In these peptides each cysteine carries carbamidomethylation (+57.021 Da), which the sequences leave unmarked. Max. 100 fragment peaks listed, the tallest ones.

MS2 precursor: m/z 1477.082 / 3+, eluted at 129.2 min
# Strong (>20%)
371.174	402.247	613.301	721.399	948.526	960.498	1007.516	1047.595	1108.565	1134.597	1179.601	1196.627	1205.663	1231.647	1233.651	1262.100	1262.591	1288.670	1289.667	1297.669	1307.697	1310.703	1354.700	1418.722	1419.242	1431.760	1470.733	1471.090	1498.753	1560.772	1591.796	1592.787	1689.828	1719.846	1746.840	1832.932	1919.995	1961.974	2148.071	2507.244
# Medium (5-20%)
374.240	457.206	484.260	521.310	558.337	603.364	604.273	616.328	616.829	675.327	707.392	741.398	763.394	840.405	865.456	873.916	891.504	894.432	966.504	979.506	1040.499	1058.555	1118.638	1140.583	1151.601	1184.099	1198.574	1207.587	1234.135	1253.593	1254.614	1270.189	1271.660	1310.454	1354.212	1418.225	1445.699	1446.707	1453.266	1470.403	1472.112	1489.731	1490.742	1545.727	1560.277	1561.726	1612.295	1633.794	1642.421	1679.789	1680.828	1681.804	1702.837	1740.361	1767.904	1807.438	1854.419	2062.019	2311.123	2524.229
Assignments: [(402.247, "y3"), (558.337, "y5"), (721.399, "y6"), (891.504, "y8"), (948.526, "y9"), (1047.595, "y10"), (1118.638, "y11"), (1205.663, "y12"), (1431.760, "y14"), (1591.796, "y15"), (1719.846, "y16"), (1832.932, "y17"), (1961.974, "y18"), (2148.071, "y20"), (2311.123, "y21"), (2507.244, "y23"), (1560.277, "y28^2"), (603.364, "b5"), (763.394, "b6"), (894.432, "b7"), (1007.516, "b8"), (1108.565, "b9"), (1179.601, "b10"), (1307.697, "b11"), (1919.995, "b16"), (960.498, "b16^2"), (1058.555, "b18^2"), (1297.669, "b22^2"), (1354.212, "b23^2"), (1418.225, "b24^2"), (1702.837, "y16-NH3"), (1489.731, "b25-NH3^2"), (1681.804, "b29-NH3^2"), (1151.601, "a10"), (1470.403, "prec-NH3^3"), (371.174, "PCL internal"), (484.260, "PCLL internal"), (613.301, "PCLLE internal"), (1418.722, "b24^2 iso1"), (1470.733, "prec-NH3^3 iso1"), (1560.772, "y28^2 iso1"), (1592.787, "y15 iso1")]
Proposed sequence: RVLYACMLTAKPCLLEPVYSVEIQCPESAVGGIYGVLNR selected as M+3
Confidence in the match: 0.85
Other candidates: RVLYACMLTAKPCLLEPVYSVEIQ[Deamidated]CPESAVGGIYGVLNR selected as M+2 (prob. 0.15)
Deamidation and a 13C precursor both add about 1 Da.
Modifications: only the fixed ones; Bond coverage: 23 of 38; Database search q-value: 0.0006; Protein match: Tr-type G domain-containing protein (NEMVEDRAFT_v1g162182, A7RSB9); Protein positions: 700-738; Measured neutral mass: 4428.224 Da (M+3 peak); Stretches of unproven order: R1-A5, P12-E16, P17-V18, S20-V21, P26-E27, G32-I33, G35-V36, L37-R39

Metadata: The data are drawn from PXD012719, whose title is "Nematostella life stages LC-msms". Taxonomy: Nematostella vectensis. Digest: trypsin. MS/MS on Q Exactive, fragmentation by HCD.